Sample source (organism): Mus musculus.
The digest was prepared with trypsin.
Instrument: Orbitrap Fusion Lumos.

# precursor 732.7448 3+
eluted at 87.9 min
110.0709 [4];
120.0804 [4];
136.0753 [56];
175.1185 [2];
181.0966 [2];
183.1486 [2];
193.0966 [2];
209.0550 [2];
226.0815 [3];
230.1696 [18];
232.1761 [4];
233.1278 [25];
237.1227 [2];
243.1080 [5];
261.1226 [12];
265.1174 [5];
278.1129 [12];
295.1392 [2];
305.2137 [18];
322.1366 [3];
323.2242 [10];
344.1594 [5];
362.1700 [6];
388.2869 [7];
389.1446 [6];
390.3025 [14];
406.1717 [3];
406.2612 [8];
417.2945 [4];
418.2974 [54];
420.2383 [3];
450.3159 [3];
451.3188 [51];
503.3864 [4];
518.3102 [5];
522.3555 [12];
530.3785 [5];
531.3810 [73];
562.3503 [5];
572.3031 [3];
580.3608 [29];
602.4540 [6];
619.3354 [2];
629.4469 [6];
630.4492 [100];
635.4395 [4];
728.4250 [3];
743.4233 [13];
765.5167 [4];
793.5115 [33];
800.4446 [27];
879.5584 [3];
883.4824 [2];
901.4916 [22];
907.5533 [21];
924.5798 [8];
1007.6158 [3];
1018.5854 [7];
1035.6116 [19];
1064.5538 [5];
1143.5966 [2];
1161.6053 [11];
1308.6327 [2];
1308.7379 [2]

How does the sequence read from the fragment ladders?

The uncharged mass of the precursor at m/z 732.7448 (3+) is 2195.213 Da.

y ladder, read from the C-terminal end, beginning with water plus a proton (19.018):
y1 451.3188: +432.3010 = K(+304.21)
y2 580.3608: +129.0420 = E
y3 743.4233: +163.0625 = Y
y4 800.4446: +57.0213 = G
y5 901.4916: +101.0470 = T
y6 1064.5538: +163.0622 = Y
y7 1161.6053: +97.0515 = P
From the last y ion to the intact peptide (MH+): 1034.61 = an unread stretch

b series, N-terminal end first, starting from the mass of a proton (1.007):
b1 418.2974: +417.2901 = L/I with the terminal +304.21
b2 531.3810: +113.0836 = L/I
b3 630.4492: +99.0682 = V
b4 793.5115: +163.0623 = Y
b5 907.5533: +114.0418 = N
b6 1035.6116: +128.0583 = Q

Assigned peptide (+304.21)-IIVYNQPYTGYEK(+304.21), theoretical mass 2195.212 Da. The steps do not tell L from I, so the letters chosen there are not shown by the ladders.

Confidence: 0.99
Peak labels:
630.4492 b3
531.3810 b2
136.0753 Y immonium
418.2974 b1
451.3188 y1
793.5115 b4
580.3608 y2
800.4446 y4
233.1278 internal-PY-CO
901.4916 y5
907.5533 b5
1035.6116 b6
305.2137 tag ion
390.3025 a1
743.4233 y3
261.1226 internal-PY
278.1129 internal-YN
1161.6053 y7
1018.5854 b6-NH3
602.4540 a3
362.1700 internal-PYT
562.3503 y2-H2O
265.1174 internal-YT
1064.5538 y6
344.1594 internal-PYT-H2O
243.1080 internal-NQ
765.5167 a4
503.3864 a2
879.5584 a5
406.1717 internal-YNQ
322.1366 internal-YTG
1007.6158 a6
572.3031 y7-H2O(2+)
237.1227 internal-YT-CO
883.4824 y5-H2O
1143.5966 y7-H2O